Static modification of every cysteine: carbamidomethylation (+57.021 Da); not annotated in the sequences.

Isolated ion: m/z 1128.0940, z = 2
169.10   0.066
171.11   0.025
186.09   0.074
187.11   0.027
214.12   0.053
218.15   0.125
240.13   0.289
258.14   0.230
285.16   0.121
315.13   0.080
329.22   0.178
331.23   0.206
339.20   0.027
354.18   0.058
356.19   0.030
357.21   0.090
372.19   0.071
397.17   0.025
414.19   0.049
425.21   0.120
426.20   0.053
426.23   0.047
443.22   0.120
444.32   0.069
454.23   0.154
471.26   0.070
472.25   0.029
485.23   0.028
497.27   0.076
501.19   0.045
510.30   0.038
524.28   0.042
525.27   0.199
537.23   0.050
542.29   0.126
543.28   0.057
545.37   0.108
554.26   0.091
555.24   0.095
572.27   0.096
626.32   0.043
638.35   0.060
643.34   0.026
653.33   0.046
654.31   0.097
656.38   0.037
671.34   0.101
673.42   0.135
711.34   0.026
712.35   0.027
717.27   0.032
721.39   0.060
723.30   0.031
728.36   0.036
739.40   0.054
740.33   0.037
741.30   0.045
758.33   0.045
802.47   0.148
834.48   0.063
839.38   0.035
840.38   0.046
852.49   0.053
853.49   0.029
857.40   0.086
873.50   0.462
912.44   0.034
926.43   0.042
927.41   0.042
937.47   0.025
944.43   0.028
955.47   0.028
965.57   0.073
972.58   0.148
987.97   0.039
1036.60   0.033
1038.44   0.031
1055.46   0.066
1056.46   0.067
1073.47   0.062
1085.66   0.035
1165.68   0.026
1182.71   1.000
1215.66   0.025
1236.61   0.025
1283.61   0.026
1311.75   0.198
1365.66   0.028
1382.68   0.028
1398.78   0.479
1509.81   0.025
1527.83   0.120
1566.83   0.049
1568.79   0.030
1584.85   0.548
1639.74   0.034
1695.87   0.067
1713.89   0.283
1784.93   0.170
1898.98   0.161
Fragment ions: 1182.71 is y11; 1584.85 is y15; 1398.78 is y13; 873.50 is y8; 240.13 is b3-H2O; 1713.89 is y16; 258.14 is b3; 331.23 is y3; 525.27 is b6-NH3; 1311.75 is y12; 329.22 is a4; 1784.93 is y17; 1898.98 is y18; 454.23 is b5-NH3; 972.58 is y9; 802.47 is y7; 673.42 is y6; 542.29 is b6; 218.15 is y2; 285.16 is int AVN; 1527.83 is y14; 545.37 is y5; 671.34 is b7; 654.31 is b7-NH3; 357.21 is b4; 857.40 is b9; 315.13 is int NAE; 186.09 is int NA; 471.26 is b5; 444.32 is y4; 1056.46 is b11-H2O isotope; 1695.87 is y16-H2O; 169.10 is b2-H2O; 1055.46 is b11-H2O; 1073.47 is b11; 638.35 is int PLVAEQ; 214.12 is int VN; 1566.83 is y15-H2O; 840.38 is b9-NH3; 653.33 is b7-H2O; 524.28 is b6-H2O; 927.41 is b10-NH3; 510.30 is int PLVAE; 656.38 is y12^2; 728.36 is b8; 1085.66 is y10; 356.19 is int AVNA; 944.43 is b10; 1365.66 is b14-NH3; 1382.68 is b14; 187.11 is b2; 339.20 is b4-H2O; 1165.68 is y11-NH3; 1283.61 is b13; 711.34 is b8-NH3; 643.34 is a7; 171.11 is int AV; 1509.81 is y14-H2O
Match: VSAVNAEGESEPLVAEQTIIAK
Reliability: 0.99
Formula: C97H163N25O36
Calculated mass: 2254.1693 Da
Matched intensity: 78%
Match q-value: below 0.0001
Measured neutral mass: 2254.173 Da
Order not shown by the fragments: V1-S2, A21-K22

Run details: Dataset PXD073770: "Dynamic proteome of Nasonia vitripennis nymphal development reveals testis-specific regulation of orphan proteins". The sample analysed here came from Nasonia vitripennis. Protease used: trypsin. Measured on Q Exactive HF.